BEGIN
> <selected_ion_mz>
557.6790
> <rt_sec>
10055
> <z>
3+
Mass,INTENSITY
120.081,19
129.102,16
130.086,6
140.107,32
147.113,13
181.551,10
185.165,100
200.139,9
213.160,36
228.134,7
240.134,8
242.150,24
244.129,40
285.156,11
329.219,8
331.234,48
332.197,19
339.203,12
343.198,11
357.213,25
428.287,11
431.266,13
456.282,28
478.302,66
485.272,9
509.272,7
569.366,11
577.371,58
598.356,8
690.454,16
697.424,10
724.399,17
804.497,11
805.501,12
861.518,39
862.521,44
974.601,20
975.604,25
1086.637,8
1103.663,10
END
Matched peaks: 147.113 y1 | 331.234 y2 | 478.302 y3 | 577.371 y4 | 690.454 y5 | 804.497 y6 | 861.518 y7 | 431.266 y7^2 | 974.601 y8 | 213.160 b2 | 357.213 b4 | 456.282 b5 | 569.366 b6 | 697.424 b7 | 129.102 y1-18 | 130.086 y1-17 | 339.203 b4-18 | 185.165 a2 | 329.219 a4 | 428.287 a5 | 200.139 NI-28 internal | 228.134 NI internal | 242.150 LQ internal | 244.129 SGV internal | 285.156 LGN internal | 332.197 FK[Propionyl] internal | 120.081 Imm-F | 975.604 y8 M+1
Top hit: VISGVLQLGNIVFK[Propionyl]K (90%)
Chemical formula: C79H135N19O20
Monoisotopic mass: 1670.0131 Da
Precursor error: +1.3 ppm
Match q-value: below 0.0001
Protein's organism: Homo sapiens
Neutral mass: 1670.015 Da
Order taken from the database: V1-I2, S3-G4

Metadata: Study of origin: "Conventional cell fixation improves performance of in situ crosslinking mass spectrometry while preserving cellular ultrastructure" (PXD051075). The study covers Escherichia coli and Homo sapiens. Sample conditions: strain: A549; material: cells; treatment: no fixation; dose: 1 mM labeling reagent; time: 30 min labeling; medium: Ham's F-12K with 10% FBS. Proteins were proteolysed with trypsin. Peptides were fragmented with HCD and the spectra were recorded on Orbitrap Eclipse.